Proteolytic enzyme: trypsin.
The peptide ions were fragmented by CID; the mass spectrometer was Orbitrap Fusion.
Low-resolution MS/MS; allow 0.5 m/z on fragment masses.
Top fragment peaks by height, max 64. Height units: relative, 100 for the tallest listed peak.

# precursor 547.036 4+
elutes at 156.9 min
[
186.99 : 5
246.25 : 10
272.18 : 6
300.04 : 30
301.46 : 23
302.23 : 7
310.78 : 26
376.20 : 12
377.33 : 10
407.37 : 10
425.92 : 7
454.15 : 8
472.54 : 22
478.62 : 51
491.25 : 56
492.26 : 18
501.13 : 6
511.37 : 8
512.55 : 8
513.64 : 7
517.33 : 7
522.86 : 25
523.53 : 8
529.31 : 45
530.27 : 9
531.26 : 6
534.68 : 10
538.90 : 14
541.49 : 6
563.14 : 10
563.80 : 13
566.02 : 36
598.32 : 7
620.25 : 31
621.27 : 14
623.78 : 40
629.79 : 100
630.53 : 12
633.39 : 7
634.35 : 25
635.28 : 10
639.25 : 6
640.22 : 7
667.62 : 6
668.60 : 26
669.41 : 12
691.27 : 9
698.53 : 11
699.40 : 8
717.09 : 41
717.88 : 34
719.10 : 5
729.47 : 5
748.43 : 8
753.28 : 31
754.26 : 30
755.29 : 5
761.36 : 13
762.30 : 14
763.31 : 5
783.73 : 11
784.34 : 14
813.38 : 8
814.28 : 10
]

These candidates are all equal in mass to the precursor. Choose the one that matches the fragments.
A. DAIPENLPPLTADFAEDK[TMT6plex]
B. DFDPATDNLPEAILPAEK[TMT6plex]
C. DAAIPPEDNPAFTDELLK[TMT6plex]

Selected: A, DAIPENLPPLTADFAEDK[TMT6plex].

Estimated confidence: 0.99
Peak identities:
  186.99 b2+
  246.25 y2++
  272.18 a3+
  300.04 b3+
  310.78 y3++
  376.20 y1+
  491.25 y2+
  492.26 y2+ iso1
  620.25 y3+
  621.27 y3+ iso1
  640.22 b6+
  668.60 y10++
  691.27 y4+
  717.09 y11++
  753.28 b7+